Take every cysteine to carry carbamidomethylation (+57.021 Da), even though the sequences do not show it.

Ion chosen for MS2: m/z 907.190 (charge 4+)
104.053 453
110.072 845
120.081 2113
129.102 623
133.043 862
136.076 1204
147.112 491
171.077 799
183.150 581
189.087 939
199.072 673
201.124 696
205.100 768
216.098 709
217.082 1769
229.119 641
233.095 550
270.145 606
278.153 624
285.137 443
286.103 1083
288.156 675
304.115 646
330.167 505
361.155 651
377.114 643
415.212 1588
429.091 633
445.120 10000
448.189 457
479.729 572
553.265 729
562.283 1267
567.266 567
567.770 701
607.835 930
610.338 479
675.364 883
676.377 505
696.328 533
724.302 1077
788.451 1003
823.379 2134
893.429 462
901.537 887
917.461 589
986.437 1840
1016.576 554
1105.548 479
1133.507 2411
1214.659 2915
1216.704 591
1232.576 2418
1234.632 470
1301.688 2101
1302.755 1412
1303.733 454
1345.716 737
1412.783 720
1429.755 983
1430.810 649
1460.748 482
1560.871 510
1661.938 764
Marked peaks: 104.053 = imm(M); 110.072 = imm(H); 120.081 = imm(F); 129.102 = y1-H2O; 133.043 = imm(C(cam)); 136.076 = imm(Y); 147.112 = y1; 189.087 = a2; 199.072 = b2-H2O; 201.124 = internal-VT; 205.100 = internal-TM-CO; 216.098 = internal-QS; 217.082 = b2; 229.119 = internal-LD; 233.095 = internal-TM; 270.145 = internal-SVT-H2O; 278.153 = y2; 285.137 = internal-FH; 286.103 = internal-DTS-H2O; 288.156 = internal-SVT; 304.115 = internal-DTS; 330.167 = internal-LDT; 361.155 = internal-TMQ; 377.114 = b3; 415.212 = y3; 448.189 = internal-TMQS; 562.283 = y4; 567.266 = b9^2; 567.770 = b9^2 isotope; 607.835 = y10^2; 610.338 = internal-PIHVY; 675.364 = y5; 676.377 = y5 isotope; 724.302 = b6; 788.451 = y6; 823.379 = b7; 901.537 = y7; 986.437 = b8; 1133.507 = b9; 1214.659 = y10; 1232.576 = b10; 1301.688 = y11; 1429.755 = y12
Possible sequences: {"TDCPIHVYFVLDTSESVTMQSPTDILLFHMK isolated at M+1": "85%"}
Molecular formula: C162H250N38O50S3
Share of listed intensity explained: 66%
Bond coverage: 17 of 30
Protein match: Collagen alpha-2(VI) chain (COL6A2, P12110)
Residues: 41-71
Taxon: Homo sapiens

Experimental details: The sample comes from Homo sapiens. Sample details: material: umbilical artery; treatment: decellularized (CHAPS then SDS detergent). Proteins were digested with trypsin. Instrument = LTQ; fragmentation = HCD.